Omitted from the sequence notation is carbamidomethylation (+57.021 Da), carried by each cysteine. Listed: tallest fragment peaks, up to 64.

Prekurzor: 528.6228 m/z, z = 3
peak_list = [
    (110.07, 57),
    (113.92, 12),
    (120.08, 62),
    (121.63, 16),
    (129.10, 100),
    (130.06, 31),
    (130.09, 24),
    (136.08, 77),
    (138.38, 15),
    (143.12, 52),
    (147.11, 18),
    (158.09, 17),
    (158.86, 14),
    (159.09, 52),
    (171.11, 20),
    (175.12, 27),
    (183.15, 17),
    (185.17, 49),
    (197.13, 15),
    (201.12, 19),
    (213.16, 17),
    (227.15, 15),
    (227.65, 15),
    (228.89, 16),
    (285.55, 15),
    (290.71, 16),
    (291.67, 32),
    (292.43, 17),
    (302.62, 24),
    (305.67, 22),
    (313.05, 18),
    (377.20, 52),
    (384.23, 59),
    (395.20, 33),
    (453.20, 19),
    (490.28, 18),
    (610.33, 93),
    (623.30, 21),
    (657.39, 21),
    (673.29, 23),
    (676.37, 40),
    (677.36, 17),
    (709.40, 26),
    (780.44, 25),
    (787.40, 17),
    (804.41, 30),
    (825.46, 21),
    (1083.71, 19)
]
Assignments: 147.11 y1+ +K, 377.20 y3+ +TE, 490.28 y4+ +I, 676.37 y5+ +W, 804.41 y6+ +Q, 384.23 b3+ +LRN, 610.33 b5+ +PE, 305.67 b5++, 709.40 b6+ +V, 780.44 b7+ +A, 129.10 y1-H2O+, 130.09 y1-NH3+, 787.40 y6-NH3+, 159.09 imm. W
Proposed peptide: LRNPEVAQWITEK
Match confidence: 0.99
Molecular formula: C71H114N20O21
Calculated monoisotopic mass: 1582.8467 Da
Precursor mass error: -0.1 ppm
Intensity explained: 40%
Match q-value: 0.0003
Order taken from the database: L1-N3, P4-E5, T11-E12

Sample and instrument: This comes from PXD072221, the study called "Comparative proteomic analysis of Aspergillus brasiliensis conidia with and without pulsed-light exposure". In terms of species, the sample is from Aspergillus brasiliensis CBS 101740. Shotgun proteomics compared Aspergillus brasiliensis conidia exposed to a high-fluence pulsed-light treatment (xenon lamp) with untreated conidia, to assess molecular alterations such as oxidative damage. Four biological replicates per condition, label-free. The sample: strain: CBS 101740; material: conidia; treatment: untreated control; dose: 0 J/cm2. The proteins were cleaved with trypsin. Source instrument: Q Exactive HF.